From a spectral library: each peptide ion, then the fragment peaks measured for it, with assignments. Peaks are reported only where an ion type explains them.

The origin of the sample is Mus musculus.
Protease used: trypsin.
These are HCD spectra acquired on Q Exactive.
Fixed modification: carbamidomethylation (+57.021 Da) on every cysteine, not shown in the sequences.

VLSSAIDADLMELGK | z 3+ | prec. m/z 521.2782
129.102, 204 "y1-H2O"
130.086, 58 "y1-NH3"
147.113, 177 "y1"
185.165, 442 "a2"
204.134, 453 "y2"
213.159, 106 "b2"
228.097, 225 "int(SSA-H2O)"
246.108, 203 "int(SSA)"
317.218, 612 "y3"
359.190, 145 "int(LSSA)"
440.248, 149 "b5-H2O"
446.259, 445 "y4"
458.261, 373 "b5"
577.303, 999 "y5"
690.382, 384 "y6"
805.413, 435 "y7"
Match probability: 0.99

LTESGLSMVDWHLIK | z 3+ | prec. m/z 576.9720
129.102, 115 "y1-H2O"
130.086, 249 "y1-NH3"
147.113, 358 "y1"
187.144, 733 "y3^2"
197.128, 494 "b2-H2O"
201.123, 97 "int(LS)"
203.103, 317 "int(TE-CO)"
213.087, 79 "int(TE-H2O)"
215.139, 474 "b2"
231.097, 185 "int(TE)"
251.151, 92 "int(HL)"
256.092, 112 "int(ESG-H2O)"
258.144, 231 "int(SGL)"
260.197, 217 "y2"
274.104, 294 "int(ESG)"
324.146, 76 "int(WH)"
326.170, 75 "b3-H2O"
364.233, 74 "int(HLI)"
373.281, 275 "y3"
437.229, 124 "int(WHL)"
439.171, 123 "int(DWH)"
470.229, 73 "b5-H2O"
510.341, 329 "y4"
538.240, 103 "int(VDWH)"
552.255, 229 "int(DWHL)"
564.796, 105 "y9^2"
621.334, 80 "y10^2"
684.362, 70 "y12-H2O^2"
696.418, 588 "y5"
811.443, 911 "y6"
910.513, 793 "y7"
1041.553, 492 "y8"
1128.583, 999 "y9"
Match probability: 0.99